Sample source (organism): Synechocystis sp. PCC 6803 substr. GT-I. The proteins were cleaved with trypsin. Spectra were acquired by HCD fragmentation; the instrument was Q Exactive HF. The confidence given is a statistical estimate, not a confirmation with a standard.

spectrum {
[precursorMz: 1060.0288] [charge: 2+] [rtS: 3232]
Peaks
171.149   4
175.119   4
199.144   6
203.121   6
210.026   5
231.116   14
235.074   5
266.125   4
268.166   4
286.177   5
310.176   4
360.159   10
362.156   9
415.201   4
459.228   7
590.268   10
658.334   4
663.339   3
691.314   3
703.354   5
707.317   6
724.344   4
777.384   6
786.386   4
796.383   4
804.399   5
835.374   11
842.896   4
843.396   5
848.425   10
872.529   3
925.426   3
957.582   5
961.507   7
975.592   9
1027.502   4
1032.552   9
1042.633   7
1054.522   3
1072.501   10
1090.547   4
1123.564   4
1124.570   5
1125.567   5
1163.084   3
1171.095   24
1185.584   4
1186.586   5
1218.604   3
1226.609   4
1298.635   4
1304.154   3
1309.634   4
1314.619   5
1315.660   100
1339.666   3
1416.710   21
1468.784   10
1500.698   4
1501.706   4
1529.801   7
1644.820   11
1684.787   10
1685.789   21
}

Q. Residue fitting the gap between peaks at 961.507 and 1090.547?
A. Observed difference: 129.040. Matching residue: glutamate (E). Residue mass: 129.043.

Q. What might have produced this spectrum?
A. MVMLDLTPQEIANTSTQAR
Conf.: almost certain

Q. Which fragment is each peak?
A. y12+ at 1315.660, y13+ at 1416.710, b2+ at 231.116, int MLD at 360.159, y8+ at 848.425, b5+ at 590.268, b3+ at 362.156, y14+ at 1529.801, y9+ at 961.507, int VMLD at 459.228, a2+ at 203.121, y7+ at 777.384, b7+ at 804.399, b6+ at 703.354, y12-NH3+ at 1298.635, y12++ at 658.334, b7-H2O+ at 786.386, y1+ at 175.119, y10+ at 1090.547, y11+ at 1218.604, y6+ at 663.339

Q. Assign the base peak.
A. The ion y12+ gives the peak at m/z 1315.660; it corresponds to the last 12 residues (PQEIANTSTQAR), charge 1+.

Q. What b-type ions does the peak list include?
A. b2, b3, b5, b6 and b7.